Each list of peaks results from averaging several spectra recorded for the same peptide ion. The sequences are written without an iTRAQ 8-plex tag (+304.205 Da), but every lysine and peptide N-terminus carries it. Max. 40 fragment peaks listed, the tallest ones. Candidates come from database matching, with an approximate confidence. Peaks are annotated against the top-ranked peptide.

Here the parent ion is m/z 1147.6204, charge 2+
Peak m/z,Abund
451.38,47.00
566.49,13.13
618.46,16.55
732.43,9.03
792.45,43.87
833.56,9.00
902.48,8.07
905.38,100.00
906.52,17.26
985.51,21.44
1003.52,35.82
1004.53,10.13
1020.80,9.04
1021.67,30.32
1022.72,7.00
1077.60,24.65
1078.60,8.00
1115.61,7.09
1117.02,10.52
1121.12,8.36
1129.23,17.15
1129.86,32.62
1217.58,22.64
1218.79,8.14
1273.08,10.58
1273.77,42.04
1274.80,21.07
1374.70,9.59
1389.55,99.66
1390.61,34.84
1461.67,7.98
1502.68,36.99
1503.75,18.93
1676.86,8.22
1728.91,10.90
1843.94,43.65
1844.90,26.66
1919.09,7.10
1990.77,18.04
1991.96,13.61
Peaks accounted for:
451.38: y1+ +K
566.49: y2+ +D
792.45: y4+ +PE
905.38: y5+ +L
1020.80: y6+ +D
1077.60: y7+ +G
1273.77: y9+ +PV
1374.70: y10+ +T
1461.67: y11+ +S
1676.86: y13+ +NT
1919.09: y15+ +LE
618.46: b3+ +ALE
732.43: b4+ +N
833.56: b5+ +T
1021.67: b7+ +ST
1217.58: b9+ +PV
1389.55: b11+ +GD
1502.68: b12+ +L
1728.91: b14+ +PE
1843.94: b15+ +D
902.48: b6-H2O+
1003.52: b7-H2O+
906.52: y5+ iso1
1022.72: b7+ iso1
1078.60: y7+ iso1
1390.61: b11+ iso1
1503.75: b12+ iso1
1844.90: b15+ iso1
Assignment: ALENTSTPVGDLPEDK - 0.99
Chemical formula: C85[13C]14H164N24[15N]2O35
Theoretical neutral mass: 2293.2263 Da
Source protein: Tripeptidyl-peptidase 2 (TPP2, F4JVN6)
Residues whose order the peaks leave open: L2-E3, P8-V9, P13-E14

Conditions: Biological source: Arabidopsis thaliana. Precursors were fragmented using CID. The fragment scans are low resolution (about ±0.5 m/z).